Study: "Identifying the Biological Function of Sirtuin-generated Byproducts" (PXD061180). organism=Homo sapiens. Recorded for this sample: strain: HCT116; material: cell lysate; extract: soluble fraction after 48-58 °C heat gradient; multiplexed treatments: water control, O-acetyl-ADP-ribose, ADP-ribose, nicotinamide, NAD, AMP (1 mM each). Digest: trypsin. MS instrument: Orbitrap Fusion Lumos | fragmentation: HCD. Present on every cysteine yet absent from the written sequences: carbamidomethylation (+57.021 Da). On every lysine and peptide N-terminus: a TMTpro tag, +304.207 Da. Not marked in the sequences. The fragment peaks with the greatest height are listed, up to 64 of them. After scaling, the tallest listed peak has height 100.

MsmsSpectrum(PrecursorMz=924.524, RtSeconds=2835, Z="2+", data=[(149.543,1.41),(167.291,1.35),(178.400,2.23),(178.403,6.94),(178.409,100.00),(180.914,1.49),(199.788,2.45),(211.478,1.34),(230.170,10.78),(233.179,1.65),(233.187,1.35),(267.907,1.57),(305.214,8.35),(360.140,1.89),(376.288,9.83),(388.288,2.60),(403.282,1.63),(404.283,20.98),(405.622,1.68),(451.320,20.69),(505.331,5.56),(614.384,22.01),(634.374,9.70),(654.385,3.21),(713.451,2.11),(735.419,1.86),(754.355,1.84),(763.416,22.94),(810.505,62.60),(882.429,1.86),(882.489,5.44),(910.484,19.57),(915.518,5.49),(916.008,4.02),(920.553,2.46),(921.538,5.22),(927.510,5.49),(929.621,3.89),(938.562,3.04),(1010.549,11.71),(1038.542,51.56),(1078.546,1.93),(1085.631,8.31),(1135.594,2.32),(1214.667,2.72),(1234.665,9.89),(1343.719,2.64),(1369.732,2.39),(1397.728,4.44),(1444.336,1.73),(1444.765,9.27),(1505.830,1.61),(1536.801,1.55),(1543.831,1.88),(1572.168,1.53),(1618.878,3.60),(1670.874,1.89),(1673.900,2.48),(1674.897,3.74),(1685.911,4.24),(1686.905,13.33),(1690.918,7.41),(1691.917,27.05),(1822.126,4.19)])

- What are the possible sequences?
  VTEEFQPVYK
Reliability: firm, 99%

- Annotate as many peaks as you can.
  451.32 = y1 | 614.38 = y2 | 713.45 = y3 | 810.51 = y4 | 938.56 = y5 | 1085.63 = y6 | 1214.67 = y7 | 1343.72 = y8 | 1444.77 = y9 | 404.28 = b1 | 505.33 = b2 | 634.37 = b3 | 763.42 = b4 | 910.48 = b5 | 1038.54 = b6 | 1135.59 = b7 | 1234.67 = b8 | 1397.73 = b9 | 921.54 = y5-NH3 | 376.29 = a1 | 735.42 = a4 | 882.49 = a5 | 1010.55 = a6 | 1369.73 = a9 | 915.52 = precursor-H2O++ | 916.01 = precursor-NH3++ | 360.14 = int(TEE) | 305.21 = cleaved tag

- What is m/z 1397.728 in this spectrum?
  Peak at m/z 1397.728, assigned b9: the first 9 residues (VTEEFQPVY), charge 1+.

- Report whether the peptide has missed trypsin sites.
  No site was missed.

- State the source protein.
  Integrin beta-1 (ITGB1, P05556), residues 337 to 346.

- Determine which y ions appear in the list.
  y1, y2, y3, y4, y5, y6, y7, y8 and y9.